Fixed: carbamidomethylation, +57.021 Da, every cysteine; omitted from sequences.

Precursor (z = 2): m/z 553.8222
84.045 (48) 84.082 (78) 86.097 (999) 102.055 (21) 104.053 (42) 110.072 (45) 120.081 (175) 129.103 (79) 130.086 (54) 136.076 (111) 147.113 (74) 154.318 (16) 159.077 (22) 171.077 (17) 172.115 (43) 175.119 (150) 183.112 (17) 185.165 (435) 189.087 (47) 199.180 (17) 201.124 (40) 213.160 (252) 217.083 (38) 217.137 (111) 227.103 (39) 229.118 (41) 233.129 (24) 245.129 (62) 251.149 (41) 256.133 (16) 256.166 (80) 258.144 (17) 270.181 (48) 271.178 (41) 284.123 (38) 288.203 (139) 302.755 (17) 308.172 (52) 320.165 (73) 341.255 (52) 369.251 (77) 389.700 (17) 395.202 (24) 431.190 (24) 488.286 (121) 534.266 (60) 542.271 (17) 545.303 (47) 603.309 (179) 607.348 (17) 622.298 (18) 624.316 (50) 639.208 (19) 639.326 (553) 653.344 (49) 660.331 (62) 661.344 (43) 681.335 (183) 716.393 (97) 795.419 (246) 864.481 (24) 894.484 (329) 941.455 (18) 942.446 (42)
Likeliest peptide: LVVGVPFYGR
How sure: 0.99
Mods: none; Calculated mass: 1105.6284 Da; Mass error: +1.3 ppm; Protein's organism: Drosophila melanogaster; Measured neutral mass: 1105.630 Da; Order not shown by the fragments: L1-V2, Y8-G9
Fragment assignments:
84.045 (48)(?) 84.082 (78)(?) 86.097 (999)(imm. L/I) 102.055 (21)(?) 104.053 (42)(?) 110.072 (45)(?) 120.081 (175)(imm. F) 129.103 (79)(?) 130.086 (54)(?) 136.076 (111)(imm. Y) 147.113 (74)(?) 154.318 (16)(?) 159.077 (22)(?) 171.077 (17)(?) 172.115 (43)(?) 175.119 (150)(y1) 183.112 (17)(?) 185.165 (435)(a2) 189.087 (47)(?) 199.180 (17)(?) 201.124 (40)(?) 213.160 (252)(b2) 217.083 (38)(?) 217.137 (111)(?) 227.103 (39)(?) 229.118 (41)(?) 233.129 (24)(?) 245.129 (62)(int(PF)) 251.149 (41)(?) 256.133 (16)(?) 256.166 (80)(int(VVG)) 258.144 (17)(?) 270.181 (48)(?) 271.178 (41)(?) 284.123 (38)(?) 288.203 (139)(?) 302.755 (17)(?) 308.172 (52)(?) 320.165 (73)(y5²⁺) 341.255 (52)(a4) 369.251 (77)(b4) 389.700 (17)(y7-NH3²⁺) 395.202 (24)(y3) 431.190 (24)(?) 488.286 (121)(?) 534.266 (60)(?) 542.271 (17)(y4) 545.303 (47)(p-NH3²⁺) 603.309 (179)(?) 607.348 (17)(?) 622.298 (18)(y5-NH3) 624.316 (50)(?) 639.208 (19)(?) 639.326 (553)(y5) 653.344 (49)(?) 660.331 (62)(?) 661.344 (43)(?) 681.335 (183)(?) 716.393 (97)(?) 795.419 (246)(y7) 864.481 (24)(?) 894.484 (329)(y8) 941.455 (18)(?) 942.446 (42)(?)

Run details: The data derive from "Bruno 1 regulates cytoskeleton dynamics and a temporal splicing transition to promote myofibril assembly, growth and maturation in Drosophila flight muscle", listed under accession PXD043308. This sample is of Drosophila melanogaster origin. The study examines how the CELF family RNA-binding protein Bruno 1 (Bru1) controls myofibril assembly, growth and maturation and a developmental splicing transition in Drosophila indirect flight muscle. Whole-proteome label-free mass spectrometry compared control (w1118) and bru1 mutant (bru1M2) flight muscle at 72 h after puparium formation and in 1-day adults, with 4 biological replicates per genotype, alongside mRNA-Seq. Sample details: material: flight muscle. The protease used was trypsin. Fragmentation was carried out by HCD, with Q Exactive HF as the instrument.